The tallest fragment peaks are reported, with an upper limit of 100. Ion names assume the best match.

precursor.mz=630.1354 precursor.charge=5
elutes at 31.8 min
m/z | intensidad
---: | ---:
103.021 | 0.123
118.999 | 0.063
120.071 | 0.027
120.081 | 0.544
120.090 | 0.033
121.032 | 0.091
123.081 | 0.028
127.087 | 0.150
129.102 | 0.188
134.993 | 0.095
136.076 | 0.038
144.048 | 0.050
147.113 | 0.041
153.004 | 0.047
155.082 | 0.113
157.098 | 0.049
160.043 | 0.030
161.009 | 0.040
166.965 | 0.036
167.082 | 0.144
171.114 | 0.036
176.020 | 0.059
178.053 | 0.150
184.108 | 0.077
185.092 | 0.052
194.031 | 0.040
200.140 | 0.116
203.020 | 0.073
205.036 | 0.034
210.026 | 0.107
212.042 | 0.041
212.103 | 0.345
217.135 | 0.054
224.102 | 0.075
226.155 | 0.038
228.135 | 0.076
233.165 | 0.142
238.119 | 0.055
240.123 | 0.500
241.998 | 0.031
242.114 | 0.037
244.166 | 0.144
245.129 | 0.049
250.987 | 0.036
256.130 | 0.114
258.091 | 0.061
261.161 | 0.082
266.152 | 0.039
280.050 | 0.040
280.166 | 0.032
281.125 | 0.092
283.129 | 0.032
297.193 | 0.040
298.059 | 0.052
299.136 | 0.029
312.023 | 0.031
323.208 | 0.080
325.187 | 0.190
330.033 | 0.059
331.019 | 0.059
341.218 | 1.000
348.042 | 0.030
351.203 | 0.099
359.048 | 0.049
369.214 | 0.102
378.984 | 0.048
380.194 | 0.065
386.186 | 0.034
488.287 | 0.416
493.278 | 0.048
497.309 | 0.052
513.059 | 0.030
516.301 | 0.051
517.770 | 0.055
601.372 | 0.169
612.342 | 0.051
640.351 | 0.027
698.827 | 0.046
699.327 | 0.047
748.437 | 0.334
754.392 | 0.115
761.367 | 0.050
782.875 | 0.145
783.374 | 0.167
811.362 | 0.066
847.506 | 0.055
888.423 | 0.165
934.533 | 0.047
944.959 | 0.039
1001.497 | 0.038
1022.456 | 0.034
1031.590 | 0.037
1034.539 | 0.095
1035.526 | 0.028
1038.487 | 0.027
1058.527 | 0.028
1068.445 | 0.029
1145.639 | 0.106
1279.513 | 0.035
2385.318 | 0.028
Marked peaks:
147.113,y1
244.166,y2
341.218,y3
171.114,y3^2
488.287,y4
601.372,y5
748.437,y6
847.506,y7
934.533,y8
1031.590,y9
516.301,y9^2
1145.639,y11
155.082,b2
256.130,b3
369.214,b4
497.309,b5
754.392,b7
698.827,b12^2
782.875,b14^2
888.423,b16^2
944.959,b17^2
1058.527,b20^2
129.102,y1-18
226.155,y2-18
323.208,y3-18
238.119,b3-18
351.203,b4-18
127.087,a2
228.135,a3
157.098,int(PS-28)
167.082,int(PS-18)
184.108,int(PN-28)
185.092,int(PS)
212.103,int(PN)
217.135,int(FP-28)
224.102,int(GPS-18)
233.165,int(FI-28)
242.114,int(GPS)
245.129,int(FP)
258.091,int(PC[+57.0215])
261.161,int(FI)
266.152,int(PAP)
299.136,int(GGPS)
325.187,int(PNL)
380.194,int(PAPN)
386.186,int(KPC[+57.0215])
493.278,int(PAPNL)
120.081,immonium F
699.327,b12^2+i
783.374,b14^2+i
Interpretation: GPTIKPC[+57.0215]PPC[+57.0215]KC[+57.0215]PAPNLLGGPSVFIFPPK - firm, 99%
PTMs: carbamidomethylation on C7, carbamidomethylation on C10 and carbamidomethylation on C12 | Chemical formula: C145H228N36O36S3 | Calculated mass: 3145.6279 Da | Mass error: +4.0 ppm | Matched intensity: 68% | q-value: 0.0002 | Residues the ladder does not order: G1-P2, P6-C7, P8-C12, P13-A14, P15-N16

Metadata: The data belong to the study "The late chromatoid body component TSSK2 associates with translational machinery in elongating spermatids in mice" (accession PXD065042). Organism of origin: Mus musculus. The enzyme used for digestion was trypsin. The peptide ions were fragmented by HCD; the mass spectrometer was Q Exactive HF.